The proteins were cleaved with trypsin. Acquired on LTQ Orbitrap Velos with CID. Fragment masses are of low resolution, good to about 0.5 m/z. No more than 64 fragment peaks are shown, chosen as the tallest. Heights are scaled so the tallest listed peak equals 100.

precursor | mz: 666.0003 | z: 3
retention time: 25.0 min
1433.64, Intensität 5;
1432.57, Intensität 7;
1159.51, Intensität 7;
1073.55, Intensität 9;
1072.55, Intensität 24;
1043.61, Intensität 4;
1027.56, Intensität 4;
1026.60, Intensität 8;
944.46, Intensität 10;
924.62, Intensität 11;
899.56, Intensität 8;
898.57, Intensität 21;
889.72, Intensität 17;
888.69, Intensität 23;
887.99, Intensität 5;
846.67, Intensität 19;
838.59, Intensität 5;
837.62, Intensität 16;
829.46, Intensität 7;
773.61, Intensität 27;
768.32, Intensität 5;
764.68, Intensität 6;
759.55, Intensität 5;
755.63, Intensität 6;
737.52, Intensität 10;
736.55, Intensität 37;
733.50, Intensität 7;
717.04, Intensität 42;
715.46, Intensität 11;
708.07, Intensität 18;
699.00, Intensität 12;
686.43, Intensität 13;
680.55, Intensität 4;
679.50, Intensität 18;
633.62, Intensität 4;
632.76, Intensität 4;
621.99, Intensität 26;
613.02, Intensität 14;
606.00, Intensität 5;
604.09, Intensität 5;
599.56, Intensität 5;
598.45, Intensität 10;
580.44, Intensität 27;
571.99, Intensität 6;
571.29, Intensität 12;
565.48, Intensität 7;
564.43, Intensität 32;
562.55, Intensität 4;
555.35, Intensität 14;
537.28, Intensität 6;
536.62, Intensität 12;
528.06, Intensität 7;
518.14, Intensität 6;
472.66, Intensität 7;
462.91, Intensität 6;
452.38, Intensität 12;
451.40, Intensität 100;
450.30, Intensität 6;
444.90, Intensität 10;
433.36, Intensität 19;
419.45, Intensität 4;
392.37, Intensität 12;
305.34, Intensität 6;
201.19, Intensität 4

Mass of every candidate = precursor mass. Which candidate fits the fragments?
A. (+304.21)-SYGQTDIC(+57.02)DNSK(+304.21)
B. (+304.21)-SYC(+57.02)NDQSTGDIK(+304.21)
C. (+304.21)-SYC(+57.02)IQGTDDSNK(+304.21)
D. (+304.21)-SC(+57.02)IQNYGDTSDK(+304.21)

Pick B, (+304.21)-SYC(+57.02)NDQSTGDIK(+304.21). Series b and y, matched ions: 3 for A, 16 for B, 5 for C and 2 for D.

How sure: almost certain, 99%
Peaks accounted for: b(1) at 392.37, y(5)++ at 419.45, y(1)-H2O at 433.36, y(1) at 451.40, y(1) 13C at 452.38, y(6)++ at 462.91, b(6)++ at 536.62, b(2) at 555.35, y(2) at 564.43, y(2) 13C at 565.48, b(7)-H2O++ at 571.29, b(7)++ at 580.44, b(8)-H2O++ at 621.99, y(3) at 679.50, y(3) 13C at 680.55, b(10)-H2O++ at 708.07, b(3) at 715.46, b(10)++ at 717.04, y(4) at 736.55, y(4) 13C at 737.52, b(11)++ at 773.61, b(4) at 829.46, y(5) at 837.62, y(5) 13C at 838.59, y(6) at 924.62, b(5) at 944.46, b(6) at 1072.55, b(6) 13C at 1073.55, b(7) at 1159.51, b(10) at 1432.57, b(10) 13C at 1433.64